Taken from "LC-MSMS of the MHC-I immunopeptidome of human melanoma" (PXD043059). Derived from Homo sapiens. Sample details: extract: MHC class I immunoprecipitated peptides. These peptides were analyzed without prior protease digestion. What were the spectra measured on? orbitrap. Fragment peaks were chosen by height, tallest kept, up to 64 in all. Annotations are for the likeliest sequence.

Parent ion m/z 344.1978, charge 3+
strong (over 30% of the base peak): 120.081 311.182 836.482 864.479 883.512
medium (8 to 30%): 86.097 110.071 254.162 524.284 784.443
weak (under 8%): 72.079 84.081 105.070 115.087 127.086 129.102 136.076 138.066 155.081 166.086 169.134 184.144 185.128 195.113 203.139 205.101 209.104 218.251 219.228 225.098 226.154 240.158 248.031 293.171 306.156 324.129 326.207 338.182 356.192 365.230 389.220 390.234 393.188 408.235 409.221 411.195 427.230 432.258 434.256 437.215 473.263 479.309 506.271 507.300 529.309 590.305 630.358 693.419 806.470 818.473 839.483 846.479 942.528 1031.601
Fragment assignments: 356.192 y3 | 427.230 y4 | 524.284 y5 | 389.220 y8^2 | 254.162 b2 | 311.182 b3 | 408.235 b4 | 507.300 b5 | 338.182 y3-18 | 409.221 y4-18 | 506.271 y5-18 | 293.171 b3-18 | 479.309 a5 | 306.156 int(PAH) | 393.188 int(PAHS) | 72.079 imm V | 86.097 imm L/I | 110.071 imm H
Best candidate: RPGPVPAHSL
How sure: high, 99%
Modifications: none
Theoretical neutral mass: 1029.5720 Da
Precursor error: -0.4 ppm
Bonds covered: 6 of 9
Protein: Laminin subunit beta-2 (LAMB2, P55268)
Precursor neutral mass: 1029.572 Da
Order taken from the database: R1-P2, H8-L10
Probably mixed in: SPRVPRGGGF, charge 3, m/z 343.86; its peaks: 166.086 y1 | 590.305 y6 | 693.419 b6 | 864.479 b9 | 942.528 y9